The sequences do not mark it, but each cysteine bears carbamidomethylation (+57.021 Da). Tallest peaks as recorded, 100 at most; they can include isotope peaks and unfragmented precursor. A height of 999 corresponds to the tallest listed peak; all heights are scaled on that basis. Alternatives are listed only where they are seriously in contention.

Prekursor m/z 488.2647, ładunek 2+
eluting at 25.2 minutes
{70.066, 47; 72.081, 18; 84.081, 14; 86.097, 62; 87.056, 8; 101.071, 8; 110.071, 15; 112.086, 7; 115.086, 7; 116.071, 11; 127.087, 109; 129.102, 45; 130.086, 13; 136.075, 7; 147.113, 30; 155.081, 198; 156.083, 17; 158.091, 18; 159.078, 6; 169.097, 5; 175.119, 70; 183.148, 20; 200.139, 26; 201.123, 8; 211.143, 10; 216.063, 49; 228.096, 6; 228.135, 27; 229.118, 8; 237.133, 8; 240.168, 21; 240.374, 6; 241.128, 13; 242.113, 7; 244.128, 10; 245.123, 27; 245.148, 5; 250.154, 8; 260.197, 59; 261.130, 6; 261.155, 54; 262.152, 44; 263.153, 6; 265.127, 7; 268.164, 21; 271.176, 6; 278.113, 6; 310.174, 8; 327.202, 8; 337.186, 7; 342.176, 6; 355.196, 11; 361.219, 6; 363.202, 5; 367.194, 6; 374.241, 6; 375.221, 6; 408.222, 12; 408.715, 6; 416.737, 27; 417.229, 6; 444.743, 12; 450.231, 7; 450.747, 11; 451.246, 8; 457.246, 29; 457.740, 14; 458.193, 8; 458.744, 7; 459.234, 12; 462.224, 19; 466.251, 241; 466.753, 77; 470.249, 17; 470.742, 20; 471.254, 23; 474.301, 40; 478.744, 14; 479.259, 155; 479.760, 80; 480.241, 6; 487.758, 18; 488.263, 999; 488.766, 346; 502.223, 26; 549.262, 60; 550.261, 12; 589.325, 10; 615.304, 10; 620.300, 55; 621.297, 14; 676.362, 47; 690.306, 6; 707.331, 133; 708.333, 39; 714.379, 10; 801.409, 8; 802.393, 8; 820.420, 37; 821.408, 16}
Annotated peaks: 488.263 [precursor++], 488.766 [precursor++ isotope], 479.259 [precursor-H2O++], 479.760 [precursor-H2O++ isotope], 175.119 [y1], 86.097 [imm L/I], 676.362 [y6], 262.152 [y2], 474.301 [y4], 245.123 [y2-NH3], 416.737 [y7++], 502.223 [b4], 72.081 [imm V], 158.091 [y1-NH3], 408.222 [y7-NH3++], 116.071 [a1], 615.304 [b5], 589.325 [y5], 714.379 [b6], 801.409 [b7], 112.086 [imm R-NH3], 361.219 [y3], 263.153 [y2 isotope]
Hits:
1. (ac)-TRSDIVSR | 80%
Measured neutral mass: 974.515 Da

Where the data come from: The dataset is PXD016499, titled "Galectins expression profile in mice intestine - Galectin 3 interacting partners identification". The sample originates from Mus musculus. Recorded for this sample: strain: C57BL/6; material: jejunum enterocytes. Digestion of the proteins employed trypsin. Fragmentation method: HCD.